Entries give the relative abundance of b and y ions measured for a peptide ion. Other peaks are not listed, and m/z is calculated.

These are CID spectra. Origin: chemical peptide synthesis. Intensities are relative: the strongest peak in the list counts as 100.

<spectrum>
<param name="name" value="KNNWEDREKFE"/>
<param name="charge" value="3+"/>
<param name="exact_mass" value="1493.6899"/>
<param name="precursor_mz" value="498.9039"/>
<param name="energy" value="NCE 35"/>
<masses>148.0604 276.6368 295.1288 354.6874 412.2009 423.2238 472.2227 476.7222 536.7440 543.2674 552.2664 569.7618 600.7914 626.7833 672.3100 674.3256 683.8047 708.3675 787.3369 823.3945 952.4371 1072.4806</masses>
<heights>4 1 9 17 45 2 3 3 4 2 2 7 15 11 8 25 100 2 3 2 2 3</heights>
<ann>"y1" "y4 2+" "y2" "y5 2+" "y6 2+" "y3" "b7 2+" "y7 2+" "b8 2+" "b4" "y4" "y8 2+" "b9 2+" "y9 2+" "b5" "b10 2+" "y10 2+" "y5" "b6" "y6" "y7" "b8"</ann>
</spectrum>

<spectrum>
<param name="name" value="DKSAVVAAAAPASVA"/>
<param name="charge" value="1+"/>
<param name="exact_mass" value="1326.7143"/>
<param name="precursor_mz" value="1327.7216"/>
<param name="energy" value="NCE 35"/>
<masses>444.2453 501.2667 600.3351 671.3723 728.3937 742.4094 813.4465 827.4622 884.4836 926.5306 981.5364 997.5677 1052.5735 1139.6055 1212.6947 1238.6740</masses>
<heights>2 2 4 10 2 18 27 1 100 1 3 2 10 14 8 61</heights>
<ann>"y5" "b5" "b6" "b7" "y9" "b8" "b9" "y10" "b10" "y11" "b11" "y12" "b12" "b13" "y14" "b14"</ann>
</spectrum>

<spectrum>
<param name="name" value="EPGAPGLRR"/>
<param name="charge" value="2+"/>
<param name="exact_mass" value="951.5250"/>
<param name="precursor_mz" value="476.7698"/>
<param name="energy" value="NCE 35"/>
<masses>175.1190 251.1664 299.6928 363.7221 412.2485 598.3784 778.4206</masses>
<heights>2 1 3 10 100 4 2</heights>
<ann>"y1" "y4 2+" "y5 2+" "y7 2+" "y8 2+" "y5" "b8"</ann>
</spectrum>

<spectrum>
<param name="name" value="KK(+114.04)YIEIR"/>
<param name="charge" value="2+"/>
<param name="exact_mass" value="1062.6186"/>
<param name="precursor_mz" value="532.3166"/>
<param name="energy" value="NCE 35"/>
<masses>175.1190 288.2030 371.2401 388.7187 417.2456 445.2607 468.2691 647.3875 693.3930 776.4301 889.5142 935.5309</masses>
<heights>16 50 31 2 21 4 44 9 100 29 17 60</heights>
<ann>"y1" "y2" "b2" "b5 2+" "y3" "b6 2+" "y6 2+" "b4" "y5" "b5" "b6" "y6"</ann>
</spectrum>